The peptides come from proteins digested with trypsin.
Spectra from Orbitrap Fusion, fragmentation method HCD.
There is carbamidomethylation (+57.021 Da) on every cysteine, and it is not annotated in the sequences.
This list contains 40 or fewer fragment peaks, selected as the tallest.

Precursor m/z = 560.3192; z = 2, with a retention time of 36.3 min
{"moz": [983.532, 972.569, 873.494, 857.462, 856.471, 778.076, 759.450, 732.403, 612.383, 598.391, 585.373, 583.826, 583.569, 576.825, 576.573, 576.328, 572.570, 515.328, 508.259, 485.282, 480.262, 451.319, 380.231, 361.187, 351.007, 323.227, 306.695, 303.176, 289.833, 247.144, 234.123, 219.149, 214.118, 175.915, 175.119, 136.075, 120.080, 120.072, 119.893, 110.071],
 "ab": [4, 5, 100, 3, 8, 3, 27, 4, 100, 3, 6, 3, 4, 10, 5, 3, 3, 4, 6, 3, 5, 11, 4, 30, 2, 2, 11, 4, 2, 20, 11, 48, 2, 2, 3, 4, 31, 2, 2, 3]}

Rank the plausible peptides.
FVNFPLVQR
Posterior probability: 0.99

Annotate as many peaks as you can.
175.12 = y(1); 303.18 = y(2); 515.33 = y(4); 612.38 = y(5); 306.70 = y(5)^2; 759.45 = y(6); 380.23 = y(6)^2; 873.49 = y(7); 972.57 = y(8); 247.14 = b(2); 361.19 = b(3); 508.26 = b(4); 856.47 = y(7)-17; 219.15 = a(2); 480.26 = a(4); 214.12 = int(VN); 120.08 = imm F